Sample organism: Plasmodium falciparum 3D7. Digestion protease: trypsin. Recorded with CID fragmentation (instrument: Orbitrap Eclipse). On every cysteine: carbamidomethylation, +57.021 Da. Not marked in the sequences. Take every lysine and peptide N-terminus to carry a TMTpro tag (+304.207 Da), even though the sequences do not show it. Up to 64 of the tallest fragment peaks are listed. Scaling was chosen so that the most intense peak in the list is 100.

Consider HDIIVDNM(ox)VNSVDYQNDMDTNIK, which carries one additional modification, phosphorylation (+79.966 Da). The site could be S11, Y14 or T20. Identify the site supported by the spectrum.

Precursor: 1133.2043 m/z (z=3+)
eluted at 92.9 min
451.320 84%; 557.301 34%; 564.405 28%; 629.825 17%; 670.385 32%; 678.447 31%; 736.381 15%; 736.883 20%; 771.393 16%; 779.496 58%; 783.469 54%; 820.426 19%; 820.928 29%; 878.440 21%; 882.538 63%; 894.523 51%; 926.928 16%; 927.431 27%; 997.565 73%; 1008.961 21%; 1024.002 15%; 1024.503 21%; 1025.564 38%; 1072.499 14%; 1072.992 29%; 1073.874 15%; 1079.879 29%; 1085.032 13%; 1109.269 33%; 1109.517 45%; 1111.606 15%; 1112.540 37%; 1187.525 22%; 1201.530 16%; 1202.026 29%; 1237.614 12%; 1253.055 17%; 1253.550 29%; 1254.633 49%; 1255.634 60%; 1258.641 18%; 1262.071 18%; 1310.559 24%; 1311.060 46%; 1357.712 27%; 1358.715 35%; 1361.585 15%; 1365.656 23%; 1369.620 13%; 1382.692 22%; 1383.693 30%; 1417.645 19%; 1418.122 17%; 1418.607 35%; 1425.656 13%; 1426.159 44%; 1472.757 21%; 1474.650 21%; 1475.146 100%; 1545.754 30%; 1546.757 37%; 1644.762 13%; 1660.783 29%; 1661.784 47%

Evidence: b13++ at 926.928, y10 at 1545.754 and y11 at 1660.783. Fits S11. Does not fit Y14. The assignment to S11 agrees with y4 at 779.496, y5 at 894.523 and y8 at 1254.633, while the assignment to T20 does not. The residue carrying it is S11: HDIIVDNM(ox)VNS(ph)VDYQNDMDTNIK.

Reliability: 99%
Peak identities: 451.320 [y1] | 564.405 [y2] | 678.447 [y3] | 779.496 [y4] | 894.523 [y5] | 1025.564 [y6] | 1254.633 [y8] | 1382.692 [y9] | 1545.754 [y10] | 1660.783 [y11] | 557.301 [b2] | 670.385 [b3] | 783.469 [b4] | 882.538 [b5] | 997.565 [b6] | 1111.606 [b7] | 1258.641 [b8] | 629.825 [b8++] | 1357.712 [b9] | 736.381 [b10++] | 926.928 [b13++] | 1072.499 [b15++] | 1237.614 [y8-NH3] | 1365.656 [y9-NH3] | 820.426 [b12-H3PO4++] | 736.883 [b10++ 13C] | 820.928 [b12-H3PO4++ 13C] | 927.431 [b13++ 13C] | 1072.992 [b15++ 13C] | 1255.634 [y8 13C] | 1358.715 [b9 13C] | 1383.693 [y9 13C] | 1546.757 [y10 13C] | 1661.784 [y11 13C]